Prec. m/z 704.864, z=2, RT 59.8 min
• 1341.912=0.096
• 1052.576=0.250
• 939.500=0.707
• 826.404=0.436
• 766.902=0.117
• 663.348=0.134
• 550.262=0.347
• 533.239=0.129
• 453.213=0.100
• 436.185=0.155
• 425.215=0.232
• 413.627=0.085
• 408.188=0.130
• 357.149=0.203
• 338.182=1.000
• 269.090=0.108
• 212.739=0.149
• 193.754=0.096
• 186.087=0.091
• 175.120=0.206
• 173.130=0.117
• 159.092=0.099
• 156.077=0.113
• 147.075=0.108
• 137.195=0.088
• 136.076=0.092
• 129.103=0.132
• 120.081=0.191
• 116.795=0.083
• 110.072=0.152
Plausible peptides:
1. GNNALLYIPDYR | 99%
PTMs: none; Molecular formula: C64H97N17O19; Calculated mass: 1407.7147 Da; Intensity explained: 67%; Cleavages seen: 8 of 11; Precursor neutral mass: 1407.713 Da
Peak annotations: 175.120 [y(1)]; 338.182 [y(2)]; 453.213 [y(3)]; 550.262 [y(4)]; 663.348 [y(5)]; 826.404 [y(6)]; 939.500 [y(7)]; 1052.576 [y(8)]; 357.149 [b(4)]; 436.185 [y(3)-NH3]; 533.239 [y(4)-NH3]; 269.090 [b(3)-NH3]; 186.087 [int(NA)]; 136.076 [immonium Y]

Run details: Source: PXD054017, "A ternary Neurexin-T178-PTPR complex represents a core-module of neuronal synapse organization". Organisms in this study: Mus musculus and Rattus norvegicus. The peptides come from proteins digested with trypsin.